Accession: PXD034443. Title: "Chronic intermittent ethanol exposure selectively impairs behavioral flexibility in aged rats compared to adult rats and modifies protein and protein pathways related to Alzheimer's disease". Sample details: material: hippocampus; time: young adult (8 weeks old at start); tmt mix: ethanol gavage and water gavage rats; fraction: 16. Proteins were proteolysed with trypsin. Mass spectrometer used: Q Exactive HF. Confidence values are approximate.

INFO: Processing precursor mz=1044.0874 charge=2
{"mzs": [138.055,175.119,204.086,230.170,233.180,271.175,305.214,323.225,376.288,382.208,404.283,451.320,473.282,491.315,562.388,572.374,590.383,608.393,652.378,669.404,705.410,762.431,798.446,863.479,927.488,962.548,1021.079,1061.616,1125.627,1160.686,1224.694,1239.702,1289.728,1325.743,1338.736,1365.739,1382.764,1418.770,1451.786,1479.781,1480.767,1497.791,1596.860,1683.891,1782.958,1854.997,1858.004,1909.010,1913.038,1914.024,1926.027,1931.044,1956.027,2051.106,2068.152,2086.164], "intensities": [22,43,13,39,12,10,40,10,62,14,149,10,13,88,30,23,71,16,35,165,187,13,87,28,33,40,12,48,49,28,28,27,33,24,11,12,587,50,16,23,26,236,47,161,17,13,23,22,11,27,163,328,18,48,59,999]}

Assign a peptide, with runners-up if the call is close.
[TMTpro]-VSVN[Deamidated]GTVVVEEPVGQLR (99%)

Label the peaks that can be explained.
1382.764 -> y13; 1497.791 -> y14; 705.410 -> b4; 669.404 -> y6; 1683.891 -> y16; 404.283 -> b1; 491.315 -> b2; 798.446 -> y7; 590.383 -> b3; 376.288 -> a1; 1418.770 -> b11; 1125.627 -> y10; 1061.616 -> b8; 1596.860 -> y15; 175.119 -> y1; 962.548 -> b7; 305.214 -> whole tag; 652.378 -> y6-NH3; 927.488 -> y8; 1289.728 -> b10; 562.388 -> a3; 1160.686 -> b9; 863.479 -> b6; 1224.694 -> y11; 1480.767 -> y14-NH3; 1325.743 -> y12; 572.374 -> b3-H2O; 1479.781 -> y14-H2O; 1782.958 -> b15-NH3; 382.208 -> int PVGQ; 473.282 -> y4; 762.431 -> b5; 1365.739 -> y13-NH3; 271.175 -> y2-NH3

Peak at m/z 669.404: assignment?
mz=669.404; ion=y6; description=the last 6 residues (PVGQLR), charge 1+